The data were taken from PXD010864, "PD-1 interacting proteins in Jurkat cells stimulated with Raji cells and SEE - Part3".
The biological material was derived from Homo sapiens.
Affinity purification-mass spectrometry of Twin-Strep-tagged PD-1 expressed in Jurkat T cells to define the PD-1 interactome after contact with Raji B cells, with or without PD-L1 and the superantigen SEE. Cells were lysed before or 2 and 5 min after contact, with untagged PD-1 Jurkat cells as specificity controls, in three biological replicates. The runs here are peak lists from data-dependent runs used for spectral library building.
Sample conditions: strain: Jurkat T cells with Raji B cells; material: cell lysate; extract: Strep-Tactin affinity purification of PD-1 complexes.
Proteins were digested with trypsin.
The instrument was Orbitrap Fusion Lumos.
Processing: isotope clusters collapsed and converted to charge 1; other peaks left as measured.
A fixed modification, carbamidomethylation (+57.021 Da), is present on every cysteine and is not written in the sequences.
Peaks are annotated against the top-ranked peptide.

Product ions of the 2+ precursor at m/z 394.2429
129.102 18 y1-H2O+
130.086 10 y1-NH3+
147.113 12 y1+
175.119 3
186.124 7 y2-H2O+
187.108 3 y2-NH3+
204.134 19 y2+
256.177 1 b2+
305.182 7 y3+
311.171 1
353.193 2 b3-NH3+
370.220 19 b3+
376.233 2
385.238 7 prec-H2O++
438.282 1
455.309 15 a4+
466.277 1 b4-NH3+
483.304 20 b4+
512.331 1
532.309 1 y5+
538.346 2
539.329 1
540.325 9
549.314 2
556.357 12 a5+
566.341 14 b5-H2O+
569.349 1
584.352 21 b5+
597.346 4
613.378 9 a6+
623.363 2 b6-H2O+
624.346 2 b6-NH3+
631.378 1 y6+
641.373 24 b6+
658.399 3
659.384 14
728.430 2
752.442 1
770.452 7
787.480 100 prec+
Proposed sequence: RVNLTGK 99%
Modifications: none
Molecular formula: C33H62N12O10
Calculated monoisotopic mass: 786.4712 Da
Explained intensity: 85%
Bonds covered: 6 of 6
Protein's organism: Homo sapiens
Precursor neutral mass: 786.471 Da
Residues the ladder does not order: none